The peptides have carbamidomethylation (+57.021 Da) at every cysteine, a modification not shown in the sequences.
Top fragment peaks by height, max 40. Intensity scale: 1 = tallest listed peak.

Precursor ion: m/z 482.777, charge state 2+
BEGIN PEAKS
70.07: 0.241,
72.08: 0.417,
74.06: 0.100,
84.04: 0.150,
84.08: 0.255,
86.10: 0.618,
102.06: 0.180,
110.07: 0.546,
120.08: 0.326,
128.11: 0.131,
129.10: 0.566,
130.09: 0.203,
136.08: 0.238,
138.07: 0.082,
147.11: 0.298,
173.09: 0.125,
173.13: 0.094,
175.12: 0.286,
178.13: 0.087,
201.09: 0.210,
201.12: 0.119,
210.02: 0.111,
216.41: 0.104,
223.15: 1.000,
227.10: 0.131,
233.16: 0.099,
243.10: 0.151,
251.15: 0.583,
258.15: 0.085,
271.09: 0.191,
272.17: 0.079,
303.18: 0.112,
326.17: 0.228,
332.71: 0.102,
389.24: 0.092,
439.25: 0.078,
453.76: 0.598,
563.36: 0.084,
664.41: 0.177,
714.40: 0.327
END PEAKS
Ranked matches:
1. HIPEVLEK (high)
Backbone bonds with an ion: 3 of 7
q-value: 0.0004
Species: Mus musculus
Measured neutral mass: 963.539 Da
Stretches of unproven order: H1-I2, P3-V5, L6-E7
Peak labels:
BEGIN PEAKS
70.07: 0.241 <Imm-P>,
72.08: 0.417 <Imm-V>,
74.06: 0.100 <none>,
84.04: 0.150 <Imm-E-H2O>,
84.08: 0.255 <Imm-K-NH3>,
86.10: 0.618 <Imm-L/I>,
102.06: 0.180 <Imm-E>,
110.07: 0.546 <Imm-H>,
120.08: 0.326 <none>,
128.11: 0.131 <none>,
129.10: 0.566 <y1-H2O>,
130.09: 0.203 <y1-NH3>,
136.08: 0.238 <none>,
138.07: 0.082 <none>,
147.11: 0.298 <y1>,
173.09: 0.125 <none>,
173.13: 0.094 <none>,
175.12: 0.286 <none>,
178.13: 0.087 <none>,
201.09: 0.210 <none>,
201.12: 0.119 <none>,
210.02: 0.111 <none>,
216.41: 0.104 <none>,
223.15: 1.000 <a2>,
227.10: 0.131 <int. PE>,
233.16: 0.099 <none>,
243.10: 0.151 <none>,
251.15: 0.583 <b2>,
258.15: 0.085 <y2-H2O>,
271.09: 0.191 <none>,
272.17: 0.079 <none>,
303.18: 0.112 <none>,
326.17: 0.228 <int. PEV>,
332.71: 0.102 <none>,
389.24: 0.092 <y3>,
439.25: 0.078 <int. IPEV>,
453.76: 0.598 <none>,
563.36: 0.084 <none>,
664.41: 0.177 <none>,
714.40: 0.327 <y6>
END PEAKS

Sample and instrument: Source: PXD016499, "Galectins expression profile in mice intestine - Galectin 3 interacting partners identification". This one is from Mus musculus. Sample conditions: strain: C57BL/6; material: jejunum enterocytes. Protein cleavage by trypsin. Method used for fragmentation: HCD.